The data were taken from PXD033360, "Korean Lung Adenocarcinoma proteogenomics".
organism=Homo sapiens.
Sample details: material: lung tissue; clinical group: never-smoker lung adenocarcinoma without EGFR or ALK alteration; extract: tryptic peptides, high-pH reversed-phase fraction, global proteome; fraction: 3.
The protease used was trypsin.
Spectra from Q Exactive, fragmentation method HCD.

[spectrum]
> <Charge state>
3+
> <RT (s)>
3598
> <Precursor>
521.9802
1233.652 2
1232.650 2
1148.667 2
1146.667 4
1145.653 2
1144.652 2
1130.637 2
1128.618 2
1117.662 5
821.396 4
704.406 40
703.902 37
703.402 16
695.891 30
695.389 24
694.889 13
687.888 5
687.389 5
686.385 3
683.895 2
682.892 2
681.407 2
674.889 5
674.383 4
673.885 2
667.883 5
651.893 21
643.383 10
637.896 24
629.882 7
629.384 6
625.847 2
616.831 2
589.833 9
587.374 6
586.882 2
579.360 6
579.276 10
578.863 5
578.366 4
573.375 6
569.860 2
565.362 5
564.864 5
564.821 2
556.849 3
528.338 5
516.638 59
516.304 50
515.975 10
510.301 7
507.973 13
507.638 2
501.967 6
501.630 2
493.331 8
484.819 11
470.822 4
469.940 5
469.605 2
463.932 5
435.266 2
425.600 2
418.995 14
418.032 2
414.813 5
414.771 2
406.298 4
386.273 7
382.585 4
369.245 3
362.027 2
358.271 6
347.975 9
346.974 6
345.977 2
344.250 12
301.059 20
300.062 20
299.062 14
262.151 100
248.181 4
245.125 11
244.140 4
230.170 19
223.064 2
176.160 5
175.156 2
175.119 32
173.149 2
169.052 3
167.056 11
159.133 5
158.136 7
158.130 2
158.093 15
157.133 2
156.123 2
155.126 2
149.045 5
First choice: [TMT6plex]-RK[TMT6plex]LESTESR
Certainty: firm
Modified residues: a TMT 6/10/11-plex tag on the N-terminus and a TMT 6/10/11-plex tag on K2 | Chemical formula: C60[13C]8H120N18[15N]2O21 | Explained intensity: 44% | Bonds covered: 6 of 8 | Source protein: Prelamin-A/C (LMNA, P02545) | Position in protein: 419-427 | Species: Homo sapiens | Observed mass: 1562.919 Da | Residues whose order the peaks leave open: L3-E4, S5-T6
Annotation: 175.12 [y1 +R], 262.15 [y2 +S], 579.28 [y5 +STE], 821.40 [y7 +LE], 589.83 [y8^2+ +K[TMT6plex]], 386.27 [b1 +[TMT6plex]-R], 493.33 [b4^2+ +K[TMT6plex]LE], 587.37 [b6^2+ +ST], 651.89 [b7^2+ +E], 158.09 [y1-NH3], 244.14 [y2-H2O], 245.13 [y2-NH3], 484.82 [b4-NH3^2+], 528.34 [b5-NH3^2+], 578.37 [b6-H2O^2+], 578.86 [b6-NH3^2+], 643.38 [b7-NH3^2+], 515.98 [parent-H2O^3+], 516.30 [parent-NH3^3+], 230.17 [cleaved tag], 516.64 [parent-NH3^3+ M+1], 579.36 [b6-NH3^2+ M+1]